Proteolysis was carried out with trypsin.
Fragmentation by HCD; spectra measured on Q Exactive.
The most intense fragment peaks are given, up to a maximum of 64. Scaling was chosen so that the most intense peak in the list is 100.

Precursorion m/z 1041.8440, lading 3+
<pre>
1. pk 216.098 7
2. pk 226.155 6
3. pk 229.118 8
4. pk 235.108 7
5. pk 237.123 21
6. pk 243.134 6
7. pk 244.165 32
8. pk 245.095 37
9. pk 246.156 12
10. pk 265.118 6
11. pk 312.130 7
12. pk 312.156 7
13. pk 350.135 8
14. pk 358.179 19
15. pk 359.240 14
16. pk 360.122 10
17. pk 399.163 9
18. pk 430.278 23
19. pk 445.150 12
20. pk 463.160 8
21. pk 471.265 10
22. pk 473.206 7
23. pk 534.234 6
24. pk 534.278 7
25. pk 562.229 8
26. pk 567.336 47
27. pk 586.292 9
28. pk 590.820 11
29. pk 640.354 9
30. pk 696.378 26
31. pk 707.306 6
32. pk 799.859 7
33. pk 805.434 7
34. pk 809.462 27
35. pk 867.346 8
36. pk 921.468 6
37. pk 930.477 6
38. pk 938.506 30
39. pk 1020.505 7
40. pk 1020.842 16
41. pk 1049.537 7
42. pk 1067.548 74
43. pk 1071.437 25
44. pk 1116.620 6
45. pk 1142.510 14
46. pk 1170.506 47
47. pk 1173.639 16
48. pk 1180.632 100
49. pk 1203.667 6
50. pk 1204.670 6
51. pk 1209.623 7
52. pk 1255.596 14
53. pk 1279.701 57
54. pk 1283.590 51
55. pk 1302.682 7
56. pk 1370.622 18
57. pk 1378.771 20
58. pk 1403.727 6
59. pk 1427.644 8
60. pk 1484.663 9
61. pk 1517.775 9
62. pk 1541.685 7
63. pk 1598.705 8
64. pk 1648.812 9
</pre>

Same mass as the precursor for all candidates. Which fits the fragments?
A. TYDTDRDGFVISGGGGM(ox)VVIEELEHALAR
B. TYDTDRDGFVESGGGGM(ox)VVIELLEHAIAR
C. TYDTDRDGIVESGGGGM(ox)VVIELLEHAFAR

A fits best.

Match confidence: 99%
Identified fragments:
| m/z | ion |
|---|---|
| 237.12 | a(2) |
| 243.13 | IE internal |
| 246.16 | y(2) |
| 265.12 | b(2) |
| 359.24 | y(3) |
| 430.28 | y(4) |
| 534.28 | y(9)(2+) |
| 567.34 | y(5) |
| 590.82 | y(10)(2+) |
| 640.35 | y(11)(2+) |
| 696.38 | y(6) |
| 799.86 | b(16)(2+) |
| 809.46 | y(7) |
| 867.35 | b(7) |
| 938.51 | y(8) |
| 1020.51 | prec-CH4SO(3+) |
| 1020.84 | prec-CH4SO(3+)+i |
| 1049.54 | y(9)-H2O |
| 1067.55 | y(9) |
| 1071.44 | b(9) |
| 1142.51 | a(10) |
| 1170.51 | b(10) |
| 1180.63 | y(10) |
| 1255.60 | a(11) |
| 1279.70 | y(11) |
| 1283.59 | b(11) |
| 1370.62 | b(12) |
| 1378.77 | y(12) |
| 1427.64 | b(13) |
| 1484.66 | b(14) |
| 1541.69 | b(15) |
| 1598.71 | b(16) |